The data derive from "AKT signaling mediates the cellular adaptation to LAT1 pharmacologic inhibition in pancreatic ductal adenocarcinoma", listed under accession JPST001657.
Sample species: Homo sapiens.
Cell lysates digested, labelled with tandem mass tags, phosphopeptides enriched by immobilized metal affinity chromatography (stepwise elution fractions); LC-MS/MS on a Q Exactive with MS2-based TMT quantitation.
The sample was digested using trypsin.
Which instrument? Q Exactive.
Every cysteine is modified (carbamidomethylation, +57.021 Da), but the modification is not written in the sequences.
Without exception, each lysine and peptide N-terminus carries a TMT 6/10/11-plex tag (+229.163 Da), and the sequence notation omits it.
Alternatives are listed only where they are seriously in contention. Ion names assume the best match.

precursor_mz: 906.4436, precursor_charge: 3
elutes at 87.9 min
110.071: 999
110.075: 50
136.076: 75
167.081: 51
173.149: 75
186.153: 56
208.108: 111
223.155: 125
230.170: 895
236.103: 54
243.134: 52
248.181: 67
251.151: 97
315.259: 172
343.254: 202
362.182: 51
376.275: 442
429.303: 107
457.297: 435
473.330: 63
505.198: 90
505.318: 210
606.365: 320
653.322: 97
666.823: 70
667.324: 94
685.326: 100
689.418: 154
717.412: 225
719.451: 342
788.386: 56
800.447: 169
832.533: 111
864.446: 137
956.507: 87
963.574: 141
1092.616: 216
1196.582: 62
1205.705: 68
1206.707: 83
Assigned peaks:
376.28  y(1) +K
505.32  y(2) +E
606.37  y(3) +T
719.45  y(4) +L
832.53  y(5) +I
963.57  y(6) +M
1092.62  y(7) +E
1205.71  y(8) +I
343.25  b(1) +I
457.30  b(2) +N
717.41  b(4) +PY
864.45  b(5) +M[Oxidation]
800.45  b(5)-CH4SO
315.26  a(1)
429.30  a(2)
689.42  a(4)
223.16  int HI-CO
243.13  int IE
251.15  int HI
110.07  immonium H
136.08  immonium Y
230.17  cleaved tag
1206.71  y(8) isotope
Ranking:
  INPYM[Oxidation]SS[Phospho]PCHIEMILTEK - 75%
  INPYM[Oxidation]S[Phospho]SPCHIEMILTEK - 20%
Positional isomers that this scan does not fully resolve.
Taxon: Homo sapiens
Observed mass: 2716.309 Da